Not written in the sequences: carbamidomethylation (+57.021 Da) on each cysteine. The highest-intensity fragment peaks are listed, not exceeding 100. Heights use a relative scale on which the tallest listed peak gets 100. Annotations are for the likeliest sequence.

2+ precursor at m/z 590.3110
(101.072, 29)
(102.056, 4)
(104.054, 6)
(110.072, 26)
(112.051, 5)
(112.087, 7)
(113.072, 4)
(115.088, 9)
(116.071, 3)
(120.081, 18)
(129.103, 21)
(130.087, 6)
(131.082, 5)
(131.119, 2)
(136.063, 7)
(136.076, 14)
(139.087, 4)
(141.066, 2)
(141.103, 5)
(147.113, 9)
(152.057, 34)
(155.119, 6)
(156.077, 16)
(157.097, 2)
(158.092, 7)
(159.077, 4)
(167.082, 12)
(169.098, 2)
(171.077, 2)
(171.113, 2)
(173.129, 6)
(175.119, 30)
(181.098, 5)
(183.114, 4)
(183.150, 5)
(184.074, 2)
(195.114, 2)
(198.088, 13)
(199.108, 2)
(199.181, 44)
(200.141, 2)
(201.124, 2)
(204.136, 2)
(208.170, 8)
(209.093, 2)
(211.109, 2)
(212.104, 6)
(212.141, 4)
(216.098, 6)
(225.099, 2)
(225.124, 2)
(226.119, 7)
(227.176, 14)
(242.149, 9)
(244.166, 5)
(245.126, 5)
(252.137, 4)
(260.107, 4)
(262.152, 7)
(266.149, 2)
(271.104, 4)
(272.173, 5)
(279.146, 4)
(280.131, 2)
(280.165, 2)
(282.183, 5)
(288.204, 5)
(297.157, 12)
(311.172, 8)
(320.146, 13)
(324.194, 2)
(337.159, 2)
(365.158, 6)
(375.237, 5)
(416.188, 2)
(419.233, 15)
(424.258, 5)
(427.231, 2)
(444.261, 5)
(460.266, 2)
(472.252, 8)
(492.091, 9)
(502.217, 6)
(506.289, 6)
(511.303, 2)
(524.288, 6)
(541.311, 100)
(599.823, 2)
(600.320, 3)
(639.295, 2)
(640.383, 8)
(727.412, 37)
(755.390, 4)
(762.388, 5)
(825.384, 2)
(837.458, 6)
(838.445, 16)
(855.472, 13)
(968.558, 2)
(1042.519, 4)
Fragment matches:
101.072: Imm-Q
112.087: Imm-R-NH3
158.092: y1-NH3
175.119: y1
199.181: a2
227.176: b2
245.126: y2-NH3
262.152: y2
320.146: y5²⁺
375.237: y3
424.258: b4-H2O
444.261: y4-H3PO4
541.311: y5-H3PO4
639.295: y5
640.383: y6-H3PO4
727.412: y7-H3PO4
825.384: y7
855.472: y8-H3PO4
968.558: y9-H3PO4
Sequences that fit:
1. LLQSVPS[+79.9663]LSR: 0.99
Theoretical neutral mass: 1178.6060 Da; Precursor mass error: +1.2 ppm; Matched intensity: 41%; Bond coverage: 6 of 9; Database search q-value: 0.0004; Protein: Sterol 3-beta-glucosyltransferase (apg-12, Q7S1I0); Location: 211-220; Protein's organism: Neurospora crassa; Precursor neutral mass: 1178.607 Da; Residues the ladder does not order: S4-V5, P6-S7

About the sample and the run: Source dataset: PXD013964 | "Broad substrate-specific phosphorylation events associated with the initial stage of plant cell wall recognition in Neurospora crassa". The sample was taken from Neurospora crassa. The sample: strain: FGSC 2489; genotype: wild type; medium: Vogel's salts, pre-grown on 2% sucrose; treatment: cellobiose; dose: 0.5%; time: 2 minute; extract: IMAC phosphopeptide enrichment. The digesting enzyme was trypsin. Spectrometer: Q Exactive.